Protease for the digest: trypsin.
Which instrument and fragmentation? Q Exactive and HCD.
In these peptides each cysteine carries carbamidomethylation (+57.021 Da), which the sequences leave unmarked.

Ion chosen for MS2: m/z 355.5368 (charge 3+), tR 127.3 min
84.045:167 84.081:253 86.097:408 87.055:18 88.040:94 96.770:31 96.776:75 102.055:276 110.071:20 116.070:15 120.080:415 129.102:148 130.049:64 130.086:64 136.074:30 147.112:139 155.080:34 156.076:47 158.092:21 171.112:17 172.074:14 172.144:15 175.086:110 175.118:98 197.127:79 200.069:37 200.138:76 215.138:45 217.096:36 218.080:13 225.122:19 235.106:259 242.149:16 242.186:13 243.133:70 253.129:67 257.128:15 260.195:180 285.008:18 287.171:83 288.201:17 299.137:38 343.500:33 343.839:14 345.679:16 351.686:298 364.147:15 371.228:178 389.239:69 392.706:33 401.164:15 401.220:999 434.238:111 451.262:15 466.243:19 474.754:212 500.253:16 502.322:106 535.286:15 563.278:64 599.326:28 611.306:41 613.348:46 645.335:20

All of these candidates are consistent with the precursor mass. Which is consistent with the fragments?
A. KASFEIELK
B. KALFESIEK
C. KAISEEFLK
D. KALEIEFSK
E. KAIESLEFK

Option: A; peptide: KASFEIELK. The number of matched b and y ions is 8 for A, 3 for B, 3 for C, 2 for D and 2 for E.

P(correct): 0.99
Explained peaks: 84.045 imm. E-H2O | 84.081 imm. K-NH3 | 86.097 imm. L/I | 102.055 imm. E | 120.080 imm. F | 129.102 y1-H2O | 130.086 y1-NH3 | 147.112 y1 | 172.144 a2 | 200.138 b2 | 242.186 y2-H2O | 260.195 y2 | 287.171 b3 | 364.147 internal-SFE | 371.228 y3-H2O | 389.239 y3 | 434.238 b4 | 502.322 y4 | 535.286 a5 | 563.278 b5 | 613.348 y5-H2O